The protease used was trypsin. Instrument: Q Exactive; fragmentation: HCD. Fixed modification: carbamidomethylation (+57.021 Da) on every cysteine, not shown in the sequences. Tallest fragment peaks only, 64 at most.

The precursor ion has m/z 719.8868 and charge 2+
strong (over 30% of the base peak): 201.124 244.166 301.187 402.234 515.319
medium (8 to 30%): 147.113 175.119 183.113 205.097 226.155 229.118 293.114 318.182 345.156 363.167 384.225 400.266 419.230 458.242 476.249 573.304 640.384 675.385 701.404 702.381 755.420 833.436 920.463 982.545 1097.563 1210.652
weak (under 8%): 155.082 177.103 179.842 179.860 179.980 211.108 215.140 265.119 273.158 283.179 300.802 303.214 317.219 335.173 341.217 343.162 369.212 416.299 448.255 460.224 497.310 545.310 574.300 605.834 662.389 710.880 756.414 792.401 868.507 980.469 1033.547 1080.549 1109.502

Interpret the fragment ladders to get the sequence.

Precursor m/z = 719.8868, charge = 2+, neutral mass = 1437.759 Da.

y series read C-terminus first; origin at water plus a proton (19.018):
y1 175.119: +156.101 = R
y2 303.214: +128.095 = K
y3 416.299: +113.085 = L/I
y5 640.384: +224.085 = a gap (could be H + S, in either order)
y6 755.420: +115.036 = D
y7 868.507: +113.087 = L/I
y8 982.545: +114.038 = N
y9 1097.563: +115.018 = D
y10 1210.652: +113.089 = L/I
Subtracting the last y ion from MH+: 228.11 = a gap (could be D + L/I, or E + V, in either order)

Result: <228.11>LDNLD<224.085>LKR, incomplete where a mass is shown. Leu and Ile weigh the same, so both are written L.

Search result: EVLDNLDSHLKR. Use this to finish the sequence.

- EV: calculated 228.111, observed 228.11
- SH: calculated 224.091, observed 224.085
The whole peptide comes to 1437.758 Da, against 1437.759 measured.

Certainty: 0.99
Annotated peaks: 175.119 y_1; 303.214 y_2; 416.299 y_3; 640.384 y_5; 755.420 y_6; 868.507 y_7; 982.545 y_8; 1097.563 y_9; 1210.652 y_10; 605.834 y_10^2; 229.118 b_2; 369.212 y_6-H2O^2; 1080.549 y_9-NH3; 211.108 b_2-H2O; 201.124 a_2; 710.880 prec-H2O^2; 343.162 int LDN
Looks chimeric with: EYLLQYNDPKR, 2+, precursor 719.87. Ions: 293.114 b_2; 400.266 y_3; 792.401 y_6; 920.463 y_7; 1033.547 y_8